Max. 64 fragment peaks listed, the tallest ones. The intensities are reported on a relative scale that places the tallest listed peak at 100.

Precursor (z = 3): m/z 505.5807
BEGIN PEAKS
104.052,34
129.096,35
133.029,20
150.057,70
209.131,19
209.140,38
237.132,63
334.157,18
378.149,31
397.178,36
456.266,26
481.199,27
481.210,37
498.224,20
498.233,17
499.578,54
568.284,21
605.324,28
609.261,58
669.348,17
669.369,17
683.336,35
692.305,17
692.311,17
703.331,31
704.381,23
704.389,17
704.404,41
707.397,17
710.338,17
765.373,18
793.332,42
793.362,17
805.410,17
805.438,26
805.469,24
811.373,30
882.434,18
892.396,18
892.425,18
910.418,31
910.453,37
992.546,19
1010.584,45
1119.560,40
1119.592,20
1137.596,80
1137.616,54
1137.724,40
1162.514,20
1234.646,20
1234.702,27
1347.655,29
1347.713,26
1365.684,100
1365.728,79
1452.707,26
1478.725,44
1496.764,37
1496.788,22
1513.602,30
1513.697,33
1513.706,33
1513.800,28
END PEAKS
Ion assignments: 150.057 is y1 | 378.149 is y3 | 605.324 is y5 | 704.381 is y6 | 805.438 is y7 | 237.132 is b2 | 481.199 is b4 | 609.261 is b5 | 710.338 is b6 | 811.373 is b7 | 910.418 is b8 | 1137.596 is b10 | 1234.646 is b11 | 1365.684 is b12 | 683.336 is b12++ | 334.157 is b3-H2O | 692.305 is b6-H2O | 793.362 is b7-H2O | 397.178 is b7-H2O++ | 892.425 is b8-H2O | 1119.592 is b10-H2O | 1347.655 is b12-H2O | 209.140 is a2 | 882.434 is a8 | 499.578 is parent-H2O+++ | 456.266 is KVPM internal | 104.052 is immonium M
Call: HVDEQTTVKVPMM - very strong, 99%
Mods: none
Chemical formula: C64H107N17O21S2
Calculated mass: 1513.7269 Da
Mass error: -4.4 ppm
Backbone bonds with an ion: 9 of 12
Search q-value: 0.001
Protein: Alpha-1-antiproteinase (SERPINA1, P34955)
Measured neutral mass: 1513.720 Da

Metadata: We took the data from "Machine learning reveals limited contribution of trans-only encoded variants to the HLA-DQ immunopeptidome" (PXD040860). Material from Homo sapiens was analysed. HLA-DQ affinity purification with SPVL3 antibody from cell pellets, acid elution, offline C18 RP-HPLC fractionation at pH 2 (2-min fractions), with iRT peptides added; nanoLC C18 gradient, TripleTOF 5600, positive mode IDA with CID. Recorded for this sample: run type: fraction series; strain: IHW09093; material: HLA-homozygous B lymphoblastoid cells; medium: RPMI with 15% fetal bovine serum and sodium pyruvate; extract: HLA-DQ-bound peptides (SPVL3 antibody affinity eluate); fraction: RP-HPLC fraction 20. The workflow contained no protease digestion step. The data come from TripleTOF 5600.